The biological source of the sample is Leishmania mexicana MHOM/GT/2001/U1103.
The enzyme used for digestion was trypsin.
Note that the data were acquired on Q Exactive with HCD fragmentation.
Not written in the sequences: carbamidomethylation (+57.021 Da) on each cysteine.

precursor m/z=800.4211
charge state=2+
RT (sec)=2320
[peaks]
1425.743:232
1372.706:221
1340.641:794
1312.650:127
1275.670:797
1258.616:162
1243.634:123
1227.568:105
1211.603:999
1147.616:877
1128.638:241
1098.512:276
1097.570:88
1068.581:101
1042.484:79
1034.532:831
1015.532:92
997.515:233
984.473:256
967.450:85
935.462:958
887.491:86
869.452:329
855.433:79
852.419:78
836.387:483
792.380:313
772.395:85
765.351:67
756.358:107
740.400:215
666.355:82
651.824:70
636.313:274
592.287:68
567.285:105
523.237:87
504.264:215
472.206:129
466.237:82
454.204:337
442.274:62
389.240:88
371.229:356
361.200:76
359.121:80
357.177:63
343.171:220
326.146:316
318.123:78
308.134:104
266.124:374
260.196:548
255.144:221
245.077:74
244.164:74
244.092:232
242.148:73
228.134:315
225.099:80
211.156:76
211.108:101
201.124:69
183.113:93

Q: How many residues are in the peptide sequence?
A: The peptide is 13 residues long.

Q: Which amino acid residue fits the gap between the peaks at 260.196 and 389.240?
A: Observed 129.044, residue mass 129.043, matched to glutamate (E).

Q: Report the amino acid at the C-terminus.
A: That is lysine (K).

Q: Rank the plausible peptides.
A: INEDLQRQVDELK (99%)

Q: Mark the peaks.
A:
1211.603,b10
1340.641,b11
260.196,y2
371.229,y3-H2O
869.452,b7
228.134,b2
1128.638,y9
997.515,b8
1372.706,y11
504.264,y4
472.206,b4
1312.650,a11
567.285,b5-H2O
211.108,b2-NH3
389.240,y3
887.491,y7
359.121,internal NED
852.419,b7-NH3
357.177,b3

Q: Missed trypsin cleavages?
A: The enzyme failed to cut after R7, giving a count of 1.